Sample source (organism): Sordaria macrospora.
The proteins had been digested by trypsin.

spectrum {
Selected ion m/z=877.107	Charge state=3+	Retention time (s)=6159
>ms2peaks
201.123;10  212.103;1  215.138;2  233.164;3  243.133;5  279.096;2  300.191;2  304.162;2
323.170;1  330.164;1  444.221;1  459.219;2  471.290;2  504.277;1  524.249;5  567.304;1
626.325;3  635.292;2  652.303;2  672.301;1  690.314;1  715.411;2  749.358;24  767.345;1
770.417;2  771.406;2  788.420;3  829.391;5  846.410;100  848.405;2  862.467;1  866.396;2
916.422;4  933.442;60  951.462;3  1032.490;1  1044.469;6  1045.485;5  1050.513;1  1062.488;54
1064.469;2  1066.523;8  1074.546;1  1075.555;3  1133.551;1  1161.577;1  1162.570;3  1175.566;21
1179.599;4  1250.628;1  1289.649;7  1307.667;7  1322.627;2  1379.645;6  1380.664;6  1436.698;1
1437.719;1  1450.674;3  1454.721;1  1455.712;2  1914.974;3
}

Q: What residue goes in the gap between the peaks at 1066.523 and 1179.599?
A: A difference of 113.076 is observed; it matches leucine or isoleucine (L/I), residue mass 113.084.

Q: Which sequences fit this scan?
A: TVVGFNGLYDLAGFIESPPQGYER
Confidence: almost certain, 99%

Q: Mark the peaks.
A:
  304.162 y_2+
  524.249 y_4+
  652.303 y_5+
  749.358 y_6+
  846.410 y_7+
  933.442 y_8+
  1062.488 y_9+
  1175.566 y_10+
  1322.627 y_11+
  1379.645 y_12+
  1450.674 y_13+
  201.123 b_2+
  300.191 b_3+
  504.277 b_5+
  788.420 b_8+
  1066.523 b_10+
  1179.599 b_11+
  1250.628 b_12+
  1307.667 b_13+
  1454.721 b_14+
  829.391 y_7-NH3+
  916.422 y_8-NH3+
  1044.469 y_9-H2O+
  770.417 b_8-H2O+
  771.406 b_8-NH3+
  1161.577 b_11-H2O+
  1162.570 b_11-NH3+
  1289.649 b_13-H2O+
  1436.698 b_14-H2O+
  1437.719 b_14-NH3+
  215.138 internal-IE-CO
  243.133 internal-IE
  279.096 internal-YD
  323.170 internal-PPQ
  330.164 internal-IES
  672.301 internal-PPQGYE